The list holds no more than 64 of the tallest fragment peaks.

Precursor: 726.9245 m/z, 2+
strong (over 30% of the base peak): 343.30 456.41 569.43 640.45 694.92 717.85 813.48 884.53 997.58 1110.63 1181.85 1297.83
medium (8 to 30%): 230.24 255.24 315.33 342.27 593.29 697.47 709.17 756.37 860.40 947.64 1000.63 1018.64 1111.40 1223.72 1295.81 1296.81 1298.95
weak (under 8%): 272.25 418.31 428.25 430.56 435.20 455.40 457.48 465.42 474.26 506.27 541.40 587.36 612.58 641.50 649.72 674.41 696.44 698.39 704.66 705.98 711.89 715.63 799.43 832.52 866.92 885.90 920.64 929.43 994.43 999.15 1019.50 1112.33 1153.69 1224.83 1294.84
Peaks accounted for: y(2) +PR (272.25), y(3) +Y (435.20), y(4) +A (506.27), y(5) +S (593.29), y(6) +Y (756.37), y(7) +G (813.48), y(8) +A (884.53), y(9) +L (997.58), y(10) +L (1110.63), b(1) +(+229.16)-I (343.30), b(2) +L (456.41), b(3) +L (569.43), b(4) +A (640.45), b(5) +G (697.47), b(7) +YS (947.64), b(8) +A (1018.64), b(9) +Y (1181.85), y(2)-NH3 (255.24), y(3)-NH3 (418.31), b(8)-H2O (1000.63), a(1) (315.33), a(3) (541.40), a(4) (612.58), a(9) (1153.69), precursor-H2O²⁺ (717.85), b(2) 13C (457.48), b(4) 13C (641.50), b(5) 13C (698.39), b(8) 13C (1019.50)
Rank 1: (+229.16)-ILLAGYSAYPR
Certainty: confident, 99%
Chemical formula: C66[13C]4H110N15[15N]O17; Monoisotopic mass: 1451.8339 Da; Share of listed intensity explained: 70%; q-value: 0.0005; Organism: Paratrimastix pyriformis; Measured neutral mass: 1451.834 Da; Cleavage: one end was not made by the enzyme

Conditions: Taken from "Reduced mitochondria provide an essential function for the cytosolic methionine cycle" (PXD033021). Sampled organism(s): Paratrimastix pyriformis. Digestion was done with trypsin. Instrument: Orbitrap Fusion (fragmentation by CID). The fragment scans are low resolution (about ±0.5 m/z).